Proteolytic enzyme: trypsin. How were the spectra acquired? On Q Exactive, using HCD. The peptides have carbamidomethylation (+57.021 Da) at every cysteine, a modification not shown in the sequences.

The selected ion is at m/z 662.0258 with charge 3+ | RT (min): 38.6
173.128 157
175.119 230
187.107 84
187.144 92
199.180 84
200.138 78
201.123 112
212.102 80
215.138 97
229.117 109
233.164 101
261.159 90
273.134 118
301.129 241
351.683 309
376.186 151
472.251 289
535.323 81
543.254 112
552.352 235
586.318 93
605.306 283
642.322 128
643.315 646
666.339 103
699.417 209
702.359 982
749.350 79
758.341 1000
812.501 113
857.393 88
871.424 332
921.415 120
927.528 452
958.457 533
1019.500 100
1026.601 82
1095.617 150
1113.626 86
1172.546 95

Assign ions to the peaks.
internal SI-CO (173.128), y1 (175.119), internal VS (187.107), internal SI (201.123), internal NP (212.102), internal LD (229.117), internal FL-CO (233.164), internal FL (261.159), internal FLD (376.186), y4 (472.251), b5-NH3 (535.323), b5 (552.352), y6 (643.315), b6 (699.417), y7 (758.341), b7 (812.501), y8 (871.424), b8 (927.528), y9 (958.457), b9 (1026.601), b10-H2O (1095.617), b10 (1113.626), y11 (1172.546)

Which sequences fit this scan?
{"KNPLVFLDVSIDGNPAER": "90%"}